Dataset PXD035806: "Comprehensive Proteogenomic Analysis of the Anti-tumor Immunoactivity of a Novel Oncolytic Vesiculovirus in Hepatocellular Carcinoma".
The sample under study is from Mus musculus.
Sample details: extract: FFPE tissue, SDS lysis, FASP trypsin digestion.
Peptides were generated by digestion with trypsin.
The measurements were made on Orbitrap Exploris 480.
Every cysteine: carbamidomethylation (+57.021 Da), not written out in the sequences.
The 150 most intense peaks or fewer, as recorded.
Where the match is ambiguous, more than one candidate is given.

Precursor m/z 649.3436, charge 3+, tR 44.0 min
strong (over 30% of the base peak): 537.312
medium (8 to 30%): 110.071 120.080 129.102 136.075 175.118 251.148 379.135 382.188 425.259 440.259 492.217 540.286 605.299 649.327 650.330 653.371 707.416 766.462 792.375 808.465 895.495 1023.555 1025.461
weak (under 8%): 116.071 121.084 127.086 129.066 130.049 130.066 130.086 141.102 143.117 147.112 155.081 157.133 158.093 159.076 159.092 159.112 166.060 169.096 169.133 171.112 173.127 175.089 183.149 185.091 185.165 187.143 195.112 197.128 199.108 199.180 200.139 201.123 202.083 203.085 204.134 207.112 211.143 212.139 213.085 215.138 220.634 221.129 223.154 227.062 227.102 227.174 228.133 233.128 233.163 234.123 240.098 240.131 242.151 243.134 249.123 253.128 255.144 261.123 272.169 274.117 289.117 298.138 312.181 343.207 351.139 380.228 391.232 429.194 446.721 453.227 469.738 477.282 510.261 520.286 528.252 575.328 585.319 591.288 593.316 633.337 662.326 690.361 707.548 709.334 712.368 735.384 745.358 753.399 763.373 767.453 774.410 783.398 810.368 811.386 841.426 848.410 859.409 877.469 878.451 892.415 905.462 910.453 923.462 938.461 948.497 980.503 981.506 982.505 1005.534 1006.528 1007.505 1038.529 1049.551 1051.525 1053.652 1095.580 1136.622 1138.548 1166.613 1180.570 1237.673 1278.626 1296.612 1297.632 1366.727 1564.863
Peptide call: IHMPTETLQELLDLHR (99%)
Molecular formula: C85H140N24O26S
Error: -0.1 ppm
Interpreted peaks: 175.12 = y1, 312.18 = y2, 425.26 = y3, 540.29 = y4, 653.37 = y5, 766.46 = y6, 895.50 = y7, 1023.56 = y8, 1136.62 = y9, 1237.67 = y10, 1366.73 = y11, 251.15 = b2, 382.19 = b3, 709.33 = b6, 810.37 = b7, 923.46 = b8, 1051.53 = b9, 1180.57 = b10, 158.09 = y1-NH3, 1005.53 = y8-H2O, 1006.53 = y8-NH3, 774.41 = y13-NH3^2, 792.38 = b7-H2O, 905.46 = b8-H2O, 453.23 = b8-H2O^2, 223.15 = a2, 429.19 = int PTET, 110.07 = imm(H)